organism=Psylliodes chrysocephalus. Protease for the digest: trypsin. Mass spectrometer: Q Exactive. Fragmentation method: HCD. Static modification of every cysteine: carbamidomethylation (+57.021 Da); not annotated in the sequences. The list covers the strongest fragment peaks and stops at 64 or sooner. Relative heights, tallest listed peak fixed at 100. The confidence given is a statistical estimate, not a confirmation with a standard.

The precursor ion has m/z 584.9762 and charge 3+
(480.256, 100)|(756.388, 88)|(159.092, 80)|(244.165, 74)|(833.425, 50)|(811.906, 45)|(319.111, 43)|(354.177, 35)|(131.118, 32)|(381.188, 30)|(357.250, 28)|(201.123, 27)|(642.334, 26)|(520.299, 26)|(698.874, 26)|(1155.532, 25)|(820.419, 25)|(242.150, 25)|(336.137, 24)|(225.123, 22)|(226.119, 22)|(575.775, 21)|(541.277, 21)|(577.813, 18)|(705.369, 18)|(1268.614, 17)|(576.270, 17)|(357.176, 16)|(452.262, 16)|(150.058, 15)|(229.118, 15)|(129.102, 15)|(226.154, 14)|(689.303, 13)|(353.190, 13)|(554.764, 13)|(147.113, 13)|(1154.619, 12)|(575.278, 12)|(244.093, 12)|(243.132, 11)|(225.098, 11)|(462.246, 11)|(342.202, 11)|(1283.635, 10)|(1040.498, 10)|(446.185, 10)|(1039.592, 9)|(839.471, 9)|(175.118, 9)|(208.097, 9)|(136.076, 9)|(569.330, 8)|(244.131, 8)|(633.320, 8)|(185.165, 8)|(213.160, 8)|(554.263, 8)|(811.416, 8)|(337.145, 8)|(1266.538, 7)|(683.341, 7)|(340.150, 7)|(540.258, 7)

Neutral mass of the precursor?
The value is 1751.907 Da, the product of (m/z − 1.00728) and 3.

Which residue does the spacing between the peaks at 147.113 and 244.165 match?
The gap equals 97.052 and corresponds to proline (P), which has a residue mass of 97.053.

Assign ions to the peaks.
147.113  y1
244.165  y2
357.250  y3
569.330  y5
839.471  y7
1039.592  y9
520.299  y9^2+
1154.619  y10
577.813  y10^2+
642.334  y11^2+
698.874  y12^2+
756.388  y13^2+
820.419  y14^2+
242.150  b2
357.176  b3
129.102  y1-H2O
226.154  y2-H2O
811.416  y14-H2O^2+
811.906  y14-NH3^2+
225.123  b2-NH3
340.150  b3-NH3

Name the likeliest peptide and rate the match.
1. IQDLEDSLNRPDLPK (prob. 99%)